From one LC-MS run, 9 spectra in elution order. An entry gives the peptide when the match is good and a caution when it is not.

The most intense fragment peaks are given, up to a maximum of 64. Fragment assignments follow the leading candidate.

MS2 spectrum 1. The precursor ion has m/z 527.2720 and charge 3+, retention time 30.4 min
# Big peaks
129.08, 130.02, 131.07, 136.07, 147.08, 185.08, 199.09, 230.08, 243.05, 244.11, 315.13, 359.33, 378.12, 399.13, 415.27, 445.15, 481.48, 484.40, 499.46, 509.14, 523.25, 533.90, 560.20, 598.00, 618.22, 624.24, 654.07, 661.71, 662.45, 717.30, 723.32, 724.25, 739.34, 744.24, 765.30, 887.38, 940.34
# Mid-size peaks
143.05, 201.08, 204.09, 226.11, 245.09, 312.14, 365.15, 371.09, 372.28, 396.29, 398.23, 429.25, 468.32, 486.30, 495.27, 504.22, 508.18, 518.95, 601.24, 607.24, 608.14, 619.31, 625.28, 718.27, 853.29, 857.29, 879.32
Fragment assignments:
| m/z | ion |
|---|---|
| 147.08 | y(1) +K |
| 204.09 | y(2) +G |
| 445.15 | y(4) +LQ |
| 560.20 | y(5) +D |
| 723.32 | y(6) +Y |
| 662.45 | y(11)++ |
| 744.24 | b(6) |
| 857.29 | b(7) +L |
| 717.30 | b(12)++ |
| 129.08 | y(1)-H2O or b(2)++ |
| 429.25 | b(7)++ or a(4) |
| 136.07 | imm Y |
ID: KKAEDD(+57.02)LYDLQGK
Chance of being right: 30%
Could also be: KKAE(+57.02)DDLYDLQGK, 20%; KKAED(+57.02)DLYDLQGK, 15%; (+57.02)-KKAEDDLYDLQGK, 5%
The fragments leave the site open.

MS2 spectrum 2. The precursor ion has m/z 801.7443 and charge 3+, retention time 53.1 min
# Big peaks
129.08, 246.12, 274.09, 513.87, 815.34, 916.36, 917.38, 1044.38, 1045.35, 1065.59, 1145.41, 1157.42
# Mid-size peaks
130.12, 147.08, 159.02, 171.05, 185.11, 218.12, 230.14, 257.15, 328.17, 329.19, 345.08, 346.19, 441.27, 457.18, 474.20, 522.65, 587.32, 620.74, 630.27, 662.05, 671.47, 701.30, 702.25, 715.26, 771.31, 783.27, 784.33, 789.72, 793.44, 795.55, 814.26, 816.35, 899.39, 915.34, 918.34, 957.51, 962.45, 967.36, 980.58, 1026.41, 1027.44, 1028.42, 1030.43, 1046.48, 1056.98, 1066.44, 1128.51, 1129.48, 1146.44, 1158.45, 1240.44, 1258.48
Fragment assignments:
| m/z | ion |
|---|---|
| 147.08 | y(1) +K |
| 218.12 | y(2) +A |
| 474.20 | y(4) +QQ |
| 587.32 | y(5) +L |
| 701.30 | y(6) +N |
| 815.34 | y(7) +N |
| 916.36 | y(8) +T |
| 1145.41 | y(10) +TQ |
| 795.55 | y(14)++ |
| 980.58 | y(17)++ +DRV |
| 1030.43 | y(18)++ +V |
| 1065.59 | y(19)++ +A |
| 274.09 | b(2) +SE(+57.02) |
| 345.08 | b(3) +A |
| 715.26 | b(6) +VDR |
| 814.26 | b(7) +V |
| 915.34 | b(8) +T |
| 1157.42 | b(10) +EL |
| 1258.48 | b(11) +T |
| 129.08 | y(1)-H2O |
| 328.17 | y(3)-H2O |
| 457.18 | y(4)-NH3 |
| 899.39 | y(8)-NH3 |
| 620.74 | b(11)-H2O++ |
| 246.12 | a(2) |
| 522.65 | b(9)++ or y(9)++ |
| 671.47 | b(12)-H2O++ or y(12)-H2O++ |
| 1026.41 | b(9)-H2O or y(9)-H2O |
| 1027.44 | y(9)-NH3 or b(9)-NH3 |
| 1044.38 | y(9) or b(9) |
| 1129.48 | b(20)++ or a(10) |
| 702.25 | y(6) isotope |
| 816.35 | y(7) isotope |
| 917.38 | y(8) isotope |
| 1146.44 | y(10) isotope |
ID: SE(+57.02)AVDRVTELTTQTNNLQQAK
Chance of being right: 65%
Could also be: (+57.02)-SEAVDRVTELTTQTNNLQQAK, 5%
The fragments leave the site open.

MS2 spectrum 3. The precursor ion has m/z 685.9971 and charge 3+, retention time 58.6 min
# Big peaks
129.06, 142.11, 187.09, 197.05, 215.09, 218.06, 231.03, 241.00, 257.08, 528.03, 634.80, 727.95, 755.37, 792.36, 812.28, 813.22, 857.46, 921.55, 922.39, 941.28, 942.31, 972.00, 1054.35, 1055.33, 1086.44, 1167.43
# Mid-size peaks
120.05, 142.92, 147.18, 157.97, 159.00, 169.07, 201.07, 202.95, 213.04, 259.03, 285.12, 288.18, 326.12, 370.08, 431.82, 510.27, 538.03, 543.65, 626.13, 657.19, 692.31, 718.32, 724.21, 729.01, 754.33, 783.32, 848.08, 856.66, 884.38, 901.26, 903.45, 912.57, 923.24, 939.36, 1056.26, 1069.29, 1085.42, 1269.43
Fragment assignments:
| m/z | ion |
|---|---|
| 147.18 | y(1) +K |
| 218.06 | y(2) +A |
| 755.37 | y(6) |
| 812.28 | y(7) +G |
| 941.28 | y(8) +E |
| 1054.35 | y(9) +L |
| 528.03 | y(9)++ |
| 1167.43 | y(10) +I |
| 634.80 | y(11)++ +T |
| 692.31 | y(12)++ +D |
| 727.95 | y(13)++ +A |
| 792.36 | y(14)++ +E |
| 856.66 | y(15)++ +E |
| 921.55 | y(16)++ +E |
| 972.00 | y(17)++ +T |
| 215.09 | b(2) +LT |
| 129.06 | y(1)-H2O |
| 201.07 | y(2)-NH3 |
| 783.32 | y(14)-H2O++ |
| 912.57 | y(16)-H2O++ |
| 197.05 | b(2)-H2O |
| 326.12 | b(3)-H2O |
| 187.09 | a(2) |
| 942.31 | y(8) isotope |
| 1055.33 | y(9) isotope |
ID: LTEEEADTILEGH(+57.02)EDVAK
Chance of being right: 45%
Could also be: LTEEEADTILEGHE(+57.02)DVAK, 15%; LTEEEADTILEGHED(+57.02)VAK, 5%
The fragments leave the site open.

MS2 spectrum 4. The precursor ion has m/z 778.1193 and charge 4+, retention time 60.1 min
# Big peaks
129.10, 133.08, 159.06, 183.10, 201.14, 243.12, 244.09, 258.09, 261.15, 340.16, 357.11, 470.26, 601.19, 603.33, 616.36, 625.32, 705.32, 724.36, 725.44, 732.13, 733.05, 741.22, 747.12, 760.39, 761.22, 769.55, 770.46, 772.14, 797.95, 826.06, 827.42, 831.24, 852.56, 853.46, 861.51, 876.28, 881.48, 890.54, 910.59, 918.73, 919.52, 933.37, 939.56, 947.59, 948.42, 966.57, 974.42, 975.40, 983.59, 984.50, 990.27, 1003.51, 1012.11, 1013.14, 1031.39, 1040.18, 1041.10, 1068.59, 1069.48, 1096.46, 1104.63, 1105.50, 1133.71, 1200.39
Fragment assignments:
| m/z | ion |
|---|---|
| 261.15 | y(2) +NK |
| 625.32 | y(5) +NHL |
| 724.36 | y(6) +V |
| 852.56 | y(7) +K |
| 966.57 | y(8) +N |
| 769.55 | y(12)++ |
| 826.06 | y(13)++ +L |
| 947.59 | y(15)++ +DQ |
| 1012.11 | y(16)++ +E |
| 1068.59 | y(17)++ +L |
| 357.11 | b(3) +QVE |
| 974.42 | b(8) |
| 129.10 | y(1)-H2O |
| 243.12 | y(2)-H2O |
| 975.40 | b(8) isotope |
ID: QVEEQC(+57.02)AELEDQLQE(+57.02)EQNKVNHLNK
Chance of being right: 30%
Could also be: QVEEQC(+57.02)AELEDQLQEE(+57.02)QNKVNHLNK, 30%
The fragments leave the site open.

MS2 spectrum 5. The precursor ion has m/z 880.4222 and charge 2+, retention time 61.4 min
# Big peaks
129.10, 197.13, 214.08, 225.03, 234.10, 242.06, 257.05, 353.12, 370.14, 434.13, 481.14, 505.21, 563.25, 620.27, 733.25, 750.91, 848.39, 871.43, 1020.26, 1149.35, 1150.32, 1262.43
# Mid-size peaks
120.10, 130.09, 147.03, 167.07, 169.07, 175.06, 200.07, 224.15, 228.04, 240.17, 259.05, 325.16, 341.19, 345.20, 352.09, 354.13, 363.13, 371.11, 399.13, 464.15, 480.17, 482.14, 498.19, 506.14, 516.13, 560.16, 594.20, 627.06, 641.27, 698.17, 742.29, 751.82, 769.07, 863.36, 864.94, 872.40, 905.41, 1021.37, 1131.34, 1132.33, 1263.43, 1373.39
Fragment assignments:
| m/z | ion |
|---|---|
| 147.03 | y(1) +K |
| 234.10 | y(2) +S |
| 363.13 | y(3) +E |
| 434.13 | y(4) +A |
| 505.21 | y(5) +A |
| 620.27 | y(6) +D |
| 733.25 | y(7) +L |
| 848.39 | y(8) +D |
| 1020.26 | y(9) +D(+57.02) |
| 1149.35 | y(10) +E |
| 1262.43 | y(11) +L |
| 242.06 | b(2) +QL |
| 370.14 | b(3) +Q |
| 498.19 | b(4) +Q |
| 129.10 | y(1)-H2O |
| 1131.34 | y(10)-H2O |
| 224.15 | b(2)-H2O |
| 225.03 | b(2)-NH3 |
| 352.09 | b(3)-H2O |
| 353.12 | b(3)-NH3 |
| 480.17 | b(4)-H2O |
| 481.14 | b(4)-NH3 |
| 594.20 | b(5)-NH3 |
| 214.08 | a(2) |
| 871.43 | parent-H2O++ |
| 354.13 | b(3)-NH3 isotope |
| 371.11 | b(3) isotope |
| 482.14 | b(4)-NH3 isotope |
| 506.14 | y(5) isotope |
| 1021.37 | y(9) isotope |
| 1150.32 | y(10) isotope |
| 1263.43 | y(11) isotope |
ID: QLQQLED(+57.02)DLDAAESK
Chance of being right: 35%
Could also be: QLQQLEDD(+57.02)LDAAESK, 35%; QLQQLE(+57.02)DDLDAAESK, 5%
The fragments leave the site open.

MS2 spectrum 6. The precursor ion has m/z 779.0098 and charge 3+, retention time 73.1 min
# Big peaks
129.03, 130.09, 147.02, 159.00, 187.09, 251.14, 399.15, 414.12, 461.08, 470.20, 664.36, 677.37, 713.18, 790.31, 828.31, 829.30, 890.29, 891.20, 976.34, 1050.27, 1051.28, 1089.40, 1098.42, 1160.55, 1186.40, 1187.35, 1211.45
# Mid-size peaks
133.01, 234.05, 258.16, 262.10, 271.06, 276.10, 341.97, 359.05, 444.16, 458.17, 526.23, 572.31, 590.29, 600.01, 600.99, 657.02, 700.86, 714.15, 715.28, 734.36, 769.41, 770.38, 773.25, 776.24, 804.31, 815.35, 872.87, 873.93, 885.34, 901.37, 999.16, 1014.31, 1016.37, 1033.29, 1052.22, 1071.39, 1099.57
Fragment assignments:
| m/z | ion |
|---|---|
| 147.02 | y(1) +K |
| 276.10 | y(2) +E |
| 461.08 | y(4) +NA |
| 590.29 | y(5) +E |
| 776.24 | y(6) +E(+57.02) |
| 890.29 | y(7) +N |
| 1050.27 | y(8) +C(+57.02) |
| 251.14 | b(2) +LH |
| 414.12 | b(3) +Y |
| 713.18 | b(5) +WL |
| 828.31 | b(6) +D |
| 1014.31 | b(7) +W |
| 1071.39 | b(8) +G |
| 1186.40 | b(9) +D |
| 129.03 | y(1)-H2O |
| 444.16 | y(4)-NH3 |
| 1033.29 | y(8)-NH3 |
| 773.25 | parent-H2O+++ |
| 159.00 | imm W |
| 829.30 | b(6) isotope |
| 891.20 | y(7) isotope |
| 1051.28 | y(8) isotope |
| 1187.35 | b(9) isotope |
ID: LHYWLDWGDVC(+57.02)NE(+57.02)ENAEK
Chance of being right: 70%

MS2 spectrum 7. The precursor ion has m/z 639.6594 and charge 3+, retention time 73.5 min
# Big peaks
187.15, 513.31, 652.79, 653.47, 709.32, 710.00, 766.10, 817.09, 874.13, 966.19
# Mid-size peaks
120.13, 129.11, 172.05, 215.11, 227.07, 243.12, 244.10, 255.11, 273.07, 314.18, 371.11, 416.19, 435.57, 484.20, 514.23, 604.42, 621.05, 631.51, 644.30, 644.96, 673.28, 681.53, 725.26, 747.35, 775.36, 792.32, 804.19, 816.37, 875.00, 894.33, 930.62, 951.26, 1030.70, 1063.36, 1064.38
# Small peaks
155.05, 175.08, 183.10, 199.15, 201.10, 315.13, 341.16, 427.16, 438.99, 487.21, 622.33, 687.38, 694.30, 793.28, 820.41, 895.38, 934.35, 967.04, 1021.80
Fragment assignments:
| m/z | ion |
|---|---|
| 244.10 | y(2) +PK |
| 315.13 | y(3) +A |
| 416.19 | y(4) +T |
| 273.07 | y(5)++ +E |
| 747.35 | y(7) +SD |
| 894.33 | y(8) +F |
| 243.12 | b(2) +(+57.02)-AN |
| 371.11 | b(3) +Q |
| 484.20 | b(4) +L |
| 694.30 | b(6) +PL |
| 227.07 | y(2)-NH3 |
| 775.36 | b(7)-H2O |
| 215.11 | a(2) |
| 129.11 | b(1) or y(1)-H2O |
| 120.13 | imm F |
| 895.38 | y(8) isotope |
ID: (+57.02)-ANQLPLVTEFSDETAPK
Chance of being right: 75%

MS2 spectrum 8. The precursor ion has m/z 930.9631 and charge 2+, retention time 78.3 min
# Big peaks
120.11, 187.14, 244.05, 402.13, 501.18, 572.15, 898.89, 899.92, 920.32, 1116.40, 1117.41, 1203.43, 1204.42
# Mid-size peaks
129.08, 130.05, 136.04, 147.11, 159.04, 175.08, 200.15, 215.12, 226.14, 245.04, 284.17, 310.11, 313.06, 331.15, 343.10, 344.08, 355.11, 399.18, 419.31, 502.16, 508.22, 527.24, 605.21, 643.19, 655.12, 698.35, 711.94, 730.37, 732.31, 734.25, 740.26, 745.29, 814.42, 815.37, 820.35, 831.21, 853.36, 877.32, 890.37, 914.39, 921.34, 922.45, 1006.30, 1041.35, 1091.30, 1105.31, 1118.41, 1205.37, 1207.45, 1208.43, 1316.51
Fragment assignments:
| m/z | ion |
|---|---|
| 175.08 | y(1) +R |
| 419.31 | y(3) +PF |
| 605.21 | y(4) +E(+57.02) |
| 734.25 | y(5) +E |
| 920.32 | y(6) +W |
| 1116.40 | y(8) +PV |
| 1203.43 | y(9) +S |
| 1316.51 | y(10) +I |
| 215.12 | b(2) +TI |
| 343.10 | b(3) +Q |
| 745.29 | b(7) |
| 402.13 | y(3)-NH3 |
| 527.24 | b(5)-H2O |
| 187.14 | a(2) |
| 120.11 | imm F |
| 159.04 | imm W |
| 1117.41 | y(8) isotope |
| 1204.42 | y(9) isotope |
ID: TIQDSISPVWEE(+57.02)PFR
Chance of being right: 70%
Could also be: TIQDSISPVWE(+57.02)EPFR, 5%
The fragments leave the site open.

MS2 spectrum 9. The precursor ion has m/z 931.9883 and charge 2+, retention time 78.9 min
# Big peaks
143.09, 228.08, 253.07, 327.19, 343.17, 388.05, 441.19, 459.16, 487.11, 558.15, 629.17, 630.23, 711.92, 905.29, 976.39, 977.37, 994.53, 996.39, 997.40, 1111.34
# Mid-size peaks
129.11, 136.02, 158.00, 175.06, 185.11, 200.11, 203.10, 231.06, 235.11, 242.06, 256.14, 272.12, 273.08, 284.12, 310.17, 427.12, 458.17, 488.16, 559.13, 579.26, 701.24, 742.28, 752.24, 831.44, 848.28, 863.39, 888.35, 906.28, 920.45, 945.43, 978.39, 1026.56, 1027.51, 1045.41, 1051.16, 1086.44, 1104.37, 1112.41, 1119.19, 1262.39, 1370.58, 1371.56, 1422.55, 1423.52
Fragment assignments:
| m/z | ion |
|---|---|
| 310.17 | y(2) +YK |
| 996.39 | y(8) |
| 1111.34 | y(9) +D |
| 1422.55 | y(12) +PTL |
| 711.92 | y(12)++ |
| 228.08 | b(2) +(+57.02)-LG |
| 327.19 | b(3) +V |
| 441.19 | b(4) +N |
| 129.11 | y(1)-H2O |
| 143.09 | a(1) |
| 200.11 | a(2) |
| 752.24 | y(6) or b(7) |
| 136.02 | imm Y |
| 997.40 | y(8) isotope |
| 1112.41 | y(9) isotope |
| 1423.52 | y(12) isotope |
ID: (+57.02)-LGVNPTLDPFSQNLYK
Chance of being right: 40%

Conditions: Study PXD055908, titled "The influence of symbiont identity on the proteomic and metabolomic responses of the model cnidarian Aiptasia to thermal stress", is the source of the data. Source organism: Exaiptasia diaphana. Sample conditions: material: host tissue fraction (symbionts removed). The protease here was trypsin. Data were collected with HCD fragmentation on Orbitrap Fusion Lumos. Fragments were measured at unit resolution, so match them within 0.5 m/z.